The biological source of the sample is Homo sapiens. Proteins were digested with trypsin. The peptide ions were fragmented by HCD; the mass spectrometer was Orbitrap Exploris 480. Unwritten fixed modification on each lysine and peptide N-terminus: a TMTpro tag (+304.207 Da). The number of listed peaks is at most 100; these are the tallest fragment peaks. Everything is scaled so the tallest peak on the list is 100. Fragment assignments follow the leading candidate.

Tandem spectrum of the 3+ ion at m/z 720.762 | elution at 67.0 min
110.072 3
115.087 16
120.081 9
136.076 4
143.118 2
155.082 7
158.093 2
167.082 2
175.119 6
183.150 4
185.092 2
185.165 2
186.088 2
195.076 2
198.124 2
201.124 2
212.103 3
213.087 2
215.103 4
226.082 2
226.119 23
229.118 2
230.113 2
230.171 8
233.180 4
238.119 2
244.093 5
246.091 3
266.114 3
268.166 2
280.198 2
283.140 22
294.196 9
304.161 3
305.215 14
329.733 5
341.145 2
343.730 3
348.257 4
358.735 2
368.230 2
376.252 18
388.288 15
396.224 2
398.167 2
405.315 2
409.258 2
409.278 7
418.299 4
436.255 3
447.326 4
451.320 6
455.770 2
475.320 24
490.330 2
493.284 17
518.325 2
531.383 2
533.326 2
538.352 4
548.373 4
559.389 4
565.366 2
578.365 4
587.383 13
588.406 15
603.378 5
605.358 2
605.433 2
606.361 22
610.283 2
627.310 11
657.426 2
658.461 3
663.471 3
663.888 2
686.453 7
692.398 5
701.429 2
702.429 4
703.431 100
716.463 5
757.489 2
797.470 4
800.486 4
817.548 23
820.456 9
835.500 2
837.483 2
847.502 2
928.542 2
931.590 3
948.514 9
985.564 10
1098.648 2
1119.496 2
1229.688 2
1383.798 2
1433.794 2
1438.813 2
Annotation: 663.471 is y3+ +KVL, 817.548 is y5+ +PG, 409.278 is y5++, 931.590 is y6+ +N, 376.252 is b1+ +A, 475.320 is b2+ +V, 588.406 is b3+ +L, 703.431 is b4+ +D, 800.486 is b5+ +P, 928.542 is b6+ +Q, 985.564 is b7+ +G, 1098.648 is b8+ +L, 1229.688 is b9+ +M, 348.257 is a1+, 447.326 is a2+, 283.140 is internal PQG, 341.145 is internal DPQ, 396.224 is internal PQGL, 398.167 is internal DPQG, 587.383 is internal PGK, 686.453 is internal PGKV, 701.429 is internal NPGK, 305.215 is tag ion
Top candidate: AVLDPQGLMNPGKVL (confidence 99%)
Modifications: only the fixed ones; Cleavages seen: 11 of 14; Protein: Probable D-lactate dehydrogenase, mitochondrial (LDHD, Q86WU2); Protein positions: 493-507; Organism: Homo sapiens; Precursor neutral mass: 2159.264 Da